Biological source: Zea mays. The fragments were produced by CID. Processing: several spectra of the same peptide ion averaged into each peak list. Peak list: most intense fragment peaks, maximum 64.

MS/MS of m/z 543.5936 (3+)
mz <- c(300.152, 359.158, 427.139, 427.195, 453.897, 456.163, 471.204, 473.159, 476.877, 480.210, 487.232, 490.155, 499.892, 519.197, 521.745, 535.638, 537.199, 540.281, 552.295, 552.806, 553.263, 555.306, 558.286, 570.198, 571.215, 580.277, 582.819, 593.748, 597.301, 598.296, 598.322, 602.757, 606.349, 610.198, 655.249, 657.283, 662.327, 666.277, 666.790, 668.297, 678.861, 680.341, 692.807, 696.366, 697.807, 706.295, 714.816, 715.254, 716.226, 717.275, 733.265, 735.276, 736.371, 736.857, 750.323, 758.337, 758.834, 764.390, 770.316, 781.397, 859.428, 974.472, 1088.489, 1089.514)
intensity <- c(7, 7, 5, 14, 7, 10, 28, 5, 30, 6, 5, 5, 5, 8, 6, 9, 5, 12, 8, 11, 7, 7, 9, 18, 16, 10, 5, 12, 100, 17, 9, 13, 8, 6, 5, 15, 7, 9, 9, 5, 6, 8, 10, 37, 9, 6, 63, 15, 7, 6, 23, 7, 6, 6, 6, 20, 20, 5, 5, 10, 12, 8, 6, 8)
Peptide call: ISPQDN(+0.98)NYVGLHDR, leaning, 65% / ISPQDNN(+0.98)YVGLHDR, doubtful, 25% / ISPQ(+0.98)DNNYVGLHDR, doubtful, 5%
Fragment assignments (first sequence):
- 427.195: y3
- 540.281: y4
- 597.301: y5
- 696.366: y6
- 859.428: y7
- 487.232: y8²⁺
- 1088.489: y9
- 666.277: y11²⁺
- 714.816: y12²⁺
- 476.877: y12³⁺
- 758.337: y13²⁺
- 770.316: b7
- 580.277: y5-NH3
- 593.748: y10-NH3²⁺
- 657.283: y11-H2O²⁺
- 706.295: y12-NH3²⁺
- 456.163: internal PQDN(+0.98)
- 473.159: internal QDN(+0.98)N
- 570.198: internal PQDN(+0.98)N
- 733.265: internal PQDN(+0.98)NY
- 598.296: y5 iso1
- 666.790: y11²⁺ iso1
- 758.834: y13²⁺ iso1